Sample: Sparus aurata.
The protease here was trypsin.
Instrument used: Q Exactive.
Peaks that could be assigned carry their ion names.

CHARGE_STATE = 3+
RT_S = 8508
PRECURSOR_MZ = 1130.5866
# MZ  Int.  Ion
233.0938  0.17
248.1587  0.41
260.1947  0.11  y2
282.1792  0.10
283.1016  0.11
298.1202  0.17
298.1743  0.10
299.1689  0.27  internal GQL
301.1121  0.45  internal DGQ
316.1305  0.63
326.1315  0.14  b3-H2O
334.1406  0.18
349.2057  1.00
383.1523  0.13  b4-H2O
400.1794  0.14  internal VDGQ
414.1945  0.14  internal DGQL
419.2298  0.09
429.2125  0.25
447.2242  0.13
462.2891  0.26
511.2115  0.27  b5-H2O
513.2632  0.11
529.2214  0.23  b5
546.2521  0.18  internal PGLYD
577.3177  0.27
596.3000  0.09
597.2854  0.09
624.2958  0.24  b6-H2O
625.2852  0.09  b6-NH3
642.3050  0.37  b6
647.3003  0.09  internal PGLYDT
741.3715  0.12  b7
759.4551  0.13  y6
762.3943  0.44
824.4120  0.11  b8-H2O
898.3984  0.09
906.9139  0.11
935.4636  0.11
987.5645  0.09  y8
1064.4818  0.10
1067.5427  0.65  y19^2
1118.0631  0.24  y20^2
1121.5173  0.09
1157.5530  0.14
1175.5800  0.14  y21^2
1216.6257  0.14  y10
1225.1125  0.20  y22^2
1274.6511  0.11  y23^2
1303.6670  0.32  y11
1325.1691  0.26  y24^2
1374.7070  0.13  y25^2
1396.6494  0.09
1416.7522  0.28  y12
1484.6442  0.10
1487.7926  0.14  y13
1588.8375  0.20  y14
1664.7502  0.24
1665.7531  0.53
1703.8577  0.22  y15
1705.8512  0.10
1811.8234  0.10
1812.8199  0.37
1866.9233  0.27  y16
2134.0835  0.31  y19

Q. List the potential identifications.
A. {"EVDGQLVTVVDTPGLYDTALSNDEVKEELLK": "fairly confident"}

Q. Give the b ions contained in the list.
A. b5, b6 and b7.

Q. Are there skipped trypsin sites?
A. 1, located after K26.

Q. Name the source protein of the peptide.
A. Uncharacterized LOC115582431 (LOC115582431, A0A671USS1), residues 296 to 326.